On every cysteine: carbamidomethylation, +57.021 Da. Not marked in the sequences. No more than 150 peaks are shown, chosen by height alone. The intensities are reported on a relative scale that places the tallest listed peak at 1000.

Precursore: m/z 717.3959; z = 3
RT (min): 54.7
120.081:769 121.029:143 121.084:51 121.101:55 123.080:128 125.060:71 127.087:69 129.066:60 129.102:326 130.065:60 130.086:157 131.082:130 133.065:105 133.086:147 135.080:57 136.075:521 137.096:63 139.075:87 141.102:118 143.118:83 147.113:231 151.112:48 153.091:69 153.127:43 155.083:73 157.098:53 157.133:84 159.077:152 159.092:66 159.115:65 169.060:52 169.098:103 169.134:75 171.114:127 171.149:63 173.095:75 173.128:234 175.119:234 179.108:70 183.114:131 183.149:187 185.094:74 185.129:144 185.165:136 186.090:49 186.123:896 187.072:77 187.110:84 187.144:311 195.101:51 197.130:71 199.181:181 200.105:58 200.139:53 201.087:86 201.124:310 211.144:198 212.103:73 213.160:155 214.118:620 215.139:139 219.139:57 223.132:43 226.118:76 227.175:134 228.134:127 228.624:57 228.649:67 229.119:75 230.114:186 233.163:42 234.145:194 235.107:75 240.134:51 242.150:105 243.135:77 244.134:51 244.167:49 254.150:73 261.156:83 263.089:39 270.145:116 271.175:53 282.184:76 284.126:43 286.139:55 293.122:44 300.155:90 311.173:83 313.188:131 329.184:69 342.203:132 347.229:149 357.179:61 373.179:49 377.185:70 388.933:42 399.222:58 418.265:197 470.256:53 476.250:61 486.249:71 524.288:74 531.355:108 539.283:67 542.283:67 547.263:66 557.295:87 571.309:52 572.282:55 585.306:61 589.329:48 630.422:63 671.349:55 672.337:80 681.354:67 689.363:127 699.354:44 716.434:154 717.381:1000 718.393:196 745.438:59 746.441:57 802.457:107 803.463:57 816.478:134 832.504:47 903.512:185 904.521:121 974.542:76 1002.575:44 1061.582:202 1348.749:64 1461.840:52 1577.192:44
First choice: NVVTQFISSLSASADVLALSK
Match confidence: confident, 99%
Modifications: none | Calculated mass: 2149.1630 Da | Precursor error: +1.3 ppm | Matched intensity: 39% | Bond coverage: 15 of 20 | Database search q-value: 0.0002 | Source protein: Cytochrome b-c1 complex subunit Rieske, mitochondrial (UQCRFS1, Q5ZLR5)
Fragment assignments: a2 (186.123); immonium F (120.081); b2 (214.118); y1-18 (129.102); y4-17^2+ (201.124); y1 (147.113); y11 (1061.582); y4 (418.265); y2 (234.145); internal-ASA (230.114); y9 (903.512); y1-17 (130.086); y3 (347.229); y8 (816.478); b3 (313.188); b6 (689.363); y9 M+1 (904.521); y5 (531.355); b7 (802.457); internal-VTQ-18 (311.173); b6-17 (672.337); y10 (974.542); b5-18 (524.288); internal-ASA-18 (212.103); internal-TQF (377.185); internal-VTQ (329.184); y14 (1348.749); y6 (630.422); internal-VTQF (476.250); y7 (745.438); internal-ADVL (399.222); b7 M+1 (803.463); y7 M+1 (746.441); b6-18 (671.349); internal-ADV (286.139); y15 (1461.840); immonium F M+1 (121.084)

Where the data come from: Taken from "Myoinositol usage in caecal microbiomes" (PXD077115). Taxon: Gallus gallus. The study asks how gut bacteria of laying hens use myo-inositol, using anaerobic enrichment cultures from ileal and caecal digesta of three hens grown in minimal medium without myo-inositol, with unlabelled myo-inositol or with 13C-labelled myo-inositol. Cultures were sampled over a 36 h time course for metaproteomics with protein stable-isotope probing and 13C-NMR metabolomics. Recorded for this sample: material: enrichment culture cell pellet from caecal digesta; treatment: 13C-labelled myo-inositol, 1 mM; dose: 1 mM; time: 8 hour incubation; medium: anaerobic minimal medium, 39 °C. Digestion: trypsin. MS2 spectra: HCD, acquired on Q Exactive HF.